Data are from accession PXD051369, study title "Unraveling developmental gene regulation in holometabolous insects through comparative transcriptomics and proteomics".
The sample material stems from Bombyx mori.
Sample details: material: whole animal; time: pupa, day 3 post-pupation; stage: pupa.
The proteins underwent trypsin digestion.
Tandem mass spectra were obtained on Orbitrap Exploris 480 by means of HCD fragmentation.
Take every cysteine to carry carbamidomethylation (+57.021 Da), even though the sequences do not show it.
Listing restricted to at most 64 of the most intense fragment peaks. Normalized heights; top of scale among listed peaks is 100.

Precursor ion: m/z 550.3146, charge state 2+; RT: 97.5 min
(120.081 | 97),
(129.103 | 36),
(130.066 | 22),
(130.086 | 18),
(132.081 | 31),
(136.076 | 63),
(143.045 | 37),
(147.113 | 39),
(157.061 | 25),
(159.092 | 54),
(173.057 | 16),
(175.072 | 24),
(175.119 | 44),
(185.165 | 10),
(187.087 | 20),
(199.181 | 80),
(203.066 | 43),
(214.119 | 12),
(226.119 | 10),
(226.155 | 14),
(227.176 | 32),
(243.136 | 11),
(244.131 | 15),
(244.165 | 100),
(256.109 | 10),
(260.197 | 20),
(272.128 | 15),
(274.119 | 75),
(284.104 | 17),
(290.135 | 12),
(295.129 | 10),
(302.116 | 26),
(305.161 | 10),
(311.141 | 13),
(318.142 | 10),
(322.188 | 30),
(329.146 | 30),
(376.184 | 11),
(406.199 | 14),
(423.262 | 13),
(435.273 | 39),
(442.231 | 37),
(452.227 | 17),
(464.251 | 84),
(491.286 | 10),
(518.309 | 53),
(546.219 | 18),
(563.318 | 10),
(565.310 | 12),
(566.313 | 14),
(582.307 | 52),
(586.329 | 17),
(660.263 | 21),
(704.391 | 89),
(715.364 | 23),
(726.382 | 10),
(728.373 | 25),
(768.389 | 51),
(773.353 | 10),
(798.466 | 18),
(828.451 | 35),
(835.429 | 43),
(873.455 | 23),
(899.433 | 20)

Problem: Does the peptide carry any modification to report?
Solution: None to report.

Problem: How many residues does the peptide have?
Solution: The peptide is 9 residues long.

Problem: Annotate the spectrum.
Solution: y1+ (147.113) | y4+ (464.251) | y5+ (563.318) | y6+ (726.382) | y7+ (873.455) | b2+ (227.176) | y1-H2O+ (129.103) | y1-NH3+ (130.086) | a2+ (199.181) | imm. F (120.081) | imm. Y (136.076)

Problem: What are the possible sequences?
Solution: LIFYVPGYK
Confidence: almost certain
Probably co-isolated: SDMWM[+15.9949]IFR (2+, m/z 551.25): y1+ (175.119) | b2+ (203.066) | y2+ (322.188) | y3+ (435.273) | y4+ (582.307) | y5+ (768.389) | y6+ (899.433)